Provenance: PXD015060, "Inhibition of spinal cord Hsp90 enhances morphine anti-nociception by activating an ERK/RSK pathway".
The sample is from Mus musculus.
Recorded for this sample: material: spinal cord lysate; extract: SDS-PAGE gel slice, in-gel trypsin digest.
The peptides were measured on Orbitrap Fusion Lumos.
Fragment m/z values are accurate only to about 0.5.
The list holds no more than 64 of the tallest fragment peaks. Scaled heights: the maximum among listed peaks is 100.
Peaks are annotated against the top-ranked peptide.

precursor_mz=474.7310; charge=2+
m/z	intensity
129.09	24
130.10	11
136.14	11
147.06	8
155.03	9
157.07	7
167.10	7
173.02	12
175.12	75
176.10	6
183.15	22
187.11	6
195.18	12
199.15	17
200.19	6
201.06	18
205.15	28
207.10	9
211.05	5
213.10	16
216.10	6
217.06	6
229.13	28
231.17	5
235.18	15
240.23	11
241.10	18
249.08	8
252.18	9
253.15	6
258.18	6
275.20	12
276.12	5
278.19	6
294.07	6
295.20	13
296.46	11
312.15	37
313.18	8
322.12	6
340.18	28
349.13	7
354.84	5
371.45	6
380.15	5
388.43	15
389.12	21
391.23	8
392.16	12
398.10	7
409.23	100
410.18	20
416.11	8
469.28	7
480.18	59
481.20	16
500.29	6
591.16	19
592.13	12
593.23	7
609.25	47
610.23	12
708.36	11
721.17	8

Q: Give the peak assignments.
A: 175.12 [y1] | 409.23 [y3] | 480.18 [y4] | 609.25 [y5] | 708.36 [y6] | 354.84 [y6++] | 241.10 [b2] | 340.18 [b3] | 469.28 [b4] | 157.07 [y1-H2O] | 294.07 [y2-H2O] | 295.20 [y2-NH3] | 391.23 [y3-H2O] | 392.16 [y3-NH3] | 322.12 [b3-H2O] | 213.10 [a2] | 312.15 [y2 or a3] | 410.18 [y3 13C] | 481.20 [y4 13C] | 610.23 [y5 13C]

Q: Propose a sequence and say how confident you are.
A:
1) [-17.0265]-QEVEAPHR | secure